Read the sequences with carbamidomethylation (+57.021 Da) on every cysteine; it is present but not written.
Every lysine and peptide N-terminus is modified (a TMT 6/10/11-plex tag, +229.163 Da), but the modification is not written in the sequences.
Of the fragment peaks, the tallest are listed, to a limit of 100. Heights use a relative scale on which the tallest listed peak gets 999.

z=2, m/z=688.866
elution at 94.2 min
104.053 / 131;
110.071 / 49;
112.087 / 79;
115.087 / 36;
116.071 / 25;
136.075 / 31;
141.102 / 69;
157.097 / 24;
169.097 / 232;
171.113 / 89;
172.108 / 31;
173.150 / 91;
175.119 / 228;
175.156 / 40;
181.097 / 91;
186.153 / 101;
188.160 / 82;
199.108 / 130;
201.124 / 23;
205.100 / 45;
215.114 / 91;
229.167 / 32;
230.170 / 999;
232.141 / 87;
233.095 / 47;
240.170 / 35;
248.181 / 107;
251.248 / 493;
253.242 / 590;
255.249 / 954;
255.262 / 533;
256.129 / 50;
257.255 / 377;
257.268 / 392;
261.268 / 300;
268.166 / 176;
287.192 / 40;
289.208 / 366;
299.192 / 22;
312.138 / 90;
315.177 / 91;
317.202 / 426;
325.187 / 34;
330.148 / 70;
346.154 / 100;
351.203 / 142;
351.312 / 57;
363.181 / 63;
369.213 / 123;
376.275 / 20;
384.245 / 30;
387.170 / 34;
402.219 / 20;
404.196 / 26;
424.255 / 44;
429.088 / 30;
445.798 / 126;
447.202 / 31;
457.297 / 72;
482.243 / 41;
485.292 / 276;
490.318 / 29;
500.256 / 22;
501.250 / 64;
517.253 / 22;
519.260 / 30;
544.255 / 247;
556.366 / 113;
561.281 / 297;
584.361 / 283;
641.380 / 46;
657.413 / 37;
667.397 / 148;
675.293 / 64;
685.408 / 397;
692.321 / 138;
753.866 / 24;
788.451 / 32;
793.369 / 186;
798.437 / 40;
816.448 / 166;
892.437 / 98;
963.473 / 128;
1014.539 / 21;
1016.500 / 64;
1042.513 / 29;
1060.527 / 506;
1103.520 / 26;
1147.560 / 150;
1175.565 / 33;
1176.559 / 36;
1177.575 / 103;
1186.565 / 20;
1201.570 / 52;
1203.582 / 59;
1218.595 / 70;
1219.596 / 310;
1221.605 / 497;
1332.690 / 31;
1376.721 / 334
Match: SPAVTMPTMGR (prob. 0.99)
PTMs: only the fixed ones
Neutral mass: 1375.717 Da
Explained peaks:
imm(M)	104.053
imm(R-NH3)	112.087
y1	175.119
y2-NH3	215.114
cleaved tag	230.170
y2	232.141
internal PAV	268.166
a1	289.208
internal TMP-H2O	312.138
b1	317.202
internal TMP	330.148
y3-NH3	346.154
y3	363.181
internal PAVT	369.213
internal PTMG	387.170
y4-NH3	447.202
a3	457.297
y9²⁺	482.243
b3	485.292
internal PAVTM	500.256
y5-NH3	544.255
a4	556.366
y5	561.281
b4	584.361
a5	657.413
b5-H2O	667.397
y6-NH3	675.293
b5	685.408
y6	692.321
a6	788.451
y7	793.369
b6-H2O	798.437
b6	816.448
y8	892.437
y9	963.473
b8	1014.539
y10-H2O	1042.513
y10	1060.527
precursor	1376.721

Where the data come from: The sample was obtained from Cyprinodon variegatus. The sample: run type: fraction series; material: liver; sex: male; TMT mix: 5 ethinyl estradiol 100 ng/L pools and 5 solvent control (DMSO) pools; time: 7 days exposure. The proteins were cleaved with trypsin. The instrument used was LTQ Orbitrap Elite.